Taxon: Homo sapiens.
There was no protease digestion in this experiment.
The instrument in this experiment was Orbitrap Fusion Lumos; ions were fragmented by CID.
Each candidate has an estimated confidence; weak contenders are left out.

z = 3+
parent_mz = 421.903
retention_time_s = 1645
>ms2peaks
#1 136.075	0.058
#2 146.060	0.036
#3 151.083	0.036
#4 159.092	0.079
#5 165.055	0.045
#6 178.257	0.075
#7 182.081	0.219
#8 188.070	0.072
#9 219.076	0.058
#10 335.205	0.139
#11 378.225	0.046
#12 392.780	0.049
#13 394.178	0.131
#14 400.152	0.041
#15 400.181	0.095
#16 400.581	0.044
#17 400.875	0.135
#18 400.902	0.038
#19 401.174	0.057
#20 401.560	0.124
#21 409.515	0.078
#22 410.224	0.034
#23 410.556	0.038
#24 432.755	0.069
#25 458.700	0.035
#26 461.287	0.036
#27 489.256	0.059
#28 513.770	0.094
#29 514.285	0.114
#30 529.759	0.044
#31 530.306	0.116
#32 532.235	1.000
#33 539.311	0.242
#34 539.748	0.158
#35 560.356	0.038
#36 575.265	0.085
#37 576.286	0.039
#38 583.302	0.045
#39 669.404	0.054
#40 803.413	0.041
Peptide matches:
#1 RGFQSQVKKW | 90%
Mods: none; Elemental formula: C58H90N18O14; Calculated monoisotopic mass: 1262.6884 Da; Protein match: Ribosomal RNA-processing protein 8 (RRP8, O43159); Location: 282-291; Observed mass: 1262.687 Da
Fragment assignments: b9++ (530.306), imm W (159.092), b4 (489.256), b7 (803.413), b5 (576.286), y4 (560.356), y3 (461.287)